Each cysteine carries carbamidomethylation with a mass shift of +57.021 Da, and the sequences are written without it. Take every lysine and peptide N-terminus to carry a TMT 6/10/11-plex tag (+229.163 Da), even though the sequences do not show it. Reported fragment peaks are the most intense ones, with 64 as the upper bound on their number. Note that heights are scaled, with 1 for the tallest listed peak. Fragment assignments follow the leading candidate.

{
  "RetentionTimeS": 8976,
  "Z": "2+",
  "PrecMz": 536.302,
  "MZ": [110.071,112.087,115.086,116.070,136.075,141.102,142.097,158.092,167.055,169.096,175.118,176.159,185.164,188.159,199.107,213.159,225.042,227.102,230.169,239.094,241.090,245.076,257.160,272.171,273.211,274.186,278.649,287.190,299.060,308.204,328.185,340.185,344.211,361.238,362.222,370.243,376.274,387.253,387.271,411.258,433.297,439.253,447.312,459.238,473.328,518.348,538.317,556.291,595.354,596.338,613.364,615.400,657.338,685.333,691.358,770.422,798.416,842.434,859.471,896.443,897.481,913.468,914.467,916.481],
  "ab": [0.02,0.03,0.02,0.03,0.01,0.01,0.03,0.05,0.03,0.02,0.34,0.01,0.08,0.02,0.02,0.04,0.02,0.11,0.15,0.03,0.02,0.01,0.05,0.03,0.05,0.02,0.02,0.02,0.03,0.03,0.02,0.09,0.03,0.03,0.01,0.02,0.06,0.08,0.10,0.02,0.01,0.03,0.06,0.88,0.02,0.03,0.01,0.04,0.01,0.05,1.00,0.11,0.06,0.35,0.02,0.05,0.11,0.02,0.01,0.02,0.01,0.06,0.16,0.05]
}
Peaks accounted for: imm R-NH3 at 112.087, y_1-NH3 at 158.092, y_1 at 175.118, int IV-CO at 185.164, int PE-CO at 199.107, int IV at 213.159, int PE at 227.102, whole tag at 230.169, y_2-NH3 at 257.160, y_2 at 274.186, b_1 at 287.190, int PEI at 340.185, b_2 at 344.211, y_3-NH3 at 370.243, y_3 at 387.271, int PEIV at 439.253, b_3 at 459.238, b_4 at 556.291, y_5-H2O at 595.354, y_5-NH3 at 596.338, y_5 at 613.364, a_5 at 657.338, b_5 at 685.333, a_6 at 770.422, b_6 at 798.416, b_7 at 897.481
Ranked matches:
1. GGDPEIVR, 0.99
Mods: only the fixed ones
Chemical formula: C43[13C]4H79N12[15N]O15
Calculated monoisotopic mass: 1070.5923 Da
Intensity explained: 75%
Source protein: serine--tRNA ligase (CHLRE_03g189400v5, A8IRT6)
Protein positions: 12-19
Observed mass: 1070.589 Da

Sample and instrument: Material from Chlamydomonas reinhardtii was analysed. Sample conditions: method: TMT 6-plex, Q Exactive Plus. Digested with trypsin. Fragmentation by HCD.